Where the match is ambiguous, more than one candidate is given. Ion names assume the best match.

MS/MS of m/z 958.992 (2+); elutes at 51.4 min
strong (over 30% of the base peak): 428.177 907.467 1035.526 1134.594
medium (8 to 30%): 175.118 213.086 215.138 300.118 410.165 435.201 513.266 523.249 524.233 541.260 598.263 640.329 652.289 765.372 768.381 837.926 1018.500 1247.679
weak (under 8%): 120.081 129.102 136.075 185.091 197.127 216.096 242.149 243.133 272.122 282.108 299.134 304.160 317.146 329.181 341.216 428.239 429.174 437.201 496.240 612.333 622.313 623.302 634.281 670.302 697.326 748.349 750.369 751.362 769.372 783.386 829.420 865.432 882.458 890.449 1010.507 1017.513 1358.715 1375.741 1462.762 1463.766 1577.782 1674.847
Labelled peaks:
ion	m/z
y1 +R	175.118
y2 +E	304.160
y3 +M	435.201
y4 +Y	598.263
y5 +V	697.326
y7 +PL	907.467
y8 +Q	1035.526
y9 +V	1134.594
y10 +L	1247.679
y11 +Q	1375.741
y12 +S	1462.762
y13 +D	1577.782
y14 +P	1674.847
y14^2	837.926
b2 +EL	243.133
b6	670.302
b7 +L	783.386
b8 +V	882.458
b9 +Q	1010.507
y7-17	890.449
y8-18	1017.513
y8-17	1018.500
y11-17	1358.715
y14-17^2	829.420
b4-18	437.201
b5-18	524.233
b6-18	652.289
b7-18	765.372
b8-17	865.432
a2	215.138
int PD-28	185.091
int PD	213.086
int SQ	216.096
int QL	242.149
int PDS-18	282.108
int PDS	300.118
int SQL	329.181
int QLV	341.216
int PDSQ	428.177
int PDSQL	541.260
int PDSQLV	640.329
imm(Y)	136.075
y12+i	1463.766
Potential peptides: {"ELPDSQLVQPLVYMER": "confident"}
Elemental formula: C85H137N21O27S; Monoisotopic mass: 1915.9713 Da; Protein match: Carbohydrate sulfotransferase 10 (CHST10, O43529); Location: 69-84; Taxon: Homo sapiens; Observed mass: 1915.969 Da; Stretches of unproven order: E1-L2, P10-L11

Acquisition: The biological source of the sample is Homo sapiens. Proteins were cut into peptides with trypsin. Fragmentation used: HCD.